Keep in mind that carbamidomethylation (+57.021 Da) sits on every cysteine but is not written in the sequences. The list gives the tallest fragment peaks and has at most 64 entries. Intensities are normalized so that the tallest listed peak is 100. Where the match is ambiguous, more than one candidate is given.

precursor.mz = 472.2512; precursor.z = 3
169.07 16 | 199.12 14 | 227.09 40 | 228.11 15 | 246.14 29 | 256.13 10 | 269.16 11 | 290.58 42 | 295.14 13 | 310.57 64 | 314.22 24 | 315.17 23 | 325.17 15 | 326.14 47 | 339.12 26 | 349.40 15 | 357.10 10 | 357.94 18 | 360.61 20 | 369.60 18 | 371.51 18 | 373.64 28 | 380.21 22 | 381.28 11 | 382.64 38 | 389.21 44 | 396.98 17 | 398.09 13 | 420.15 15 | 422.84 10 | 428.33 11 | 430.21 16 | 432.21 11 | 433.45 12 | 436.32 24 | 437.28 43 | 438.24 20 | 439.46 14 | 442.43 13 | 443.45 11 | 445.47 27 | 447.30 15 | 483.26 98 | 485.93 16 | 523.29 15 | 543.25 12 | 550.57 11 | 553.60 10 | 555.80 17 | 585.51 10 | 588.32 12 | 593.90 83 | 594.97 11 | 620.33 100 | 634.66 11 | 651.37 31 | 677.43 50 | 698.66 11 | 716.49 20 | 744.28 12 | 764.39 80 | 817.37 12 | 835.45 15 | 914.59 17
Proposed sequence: QGTPVPASGPAAAYK
ID confidence: 99%
Other possibilities: none in contention
Modifications: none; Theoretical neutral mass: 1413.7252 Da; Mass error: +4.6 ppm; Bond coverage: 7 of 14; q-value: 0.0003; Neutral mass: 1413.732 Da; Order not shown by the fragments: Q1-V5, A13-K15
Assigned peaks:
b(2)-NH3 169.07
b(3)-H2O 269.16
b(7)^2+ 326.14
y(7)^2+ 339.12
y(3) 381.28
y(8)^2+ 382.64
b(9)-H2O^2+ 389.21
b(5) 483.26
y(5) 523.29
y(6) 620.33
b(7) 651.37
y(7) 677.43
y(8) 764.39
y(9) 835.45

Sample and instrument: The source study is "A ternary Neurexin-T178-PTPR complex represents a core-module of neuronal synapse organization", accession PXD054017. Organisms in this study: Mus musculus and Rattus norvegicus. Protease used: trypsin. Frag. method: CID. Fragment tolerance: 0.5 m/z.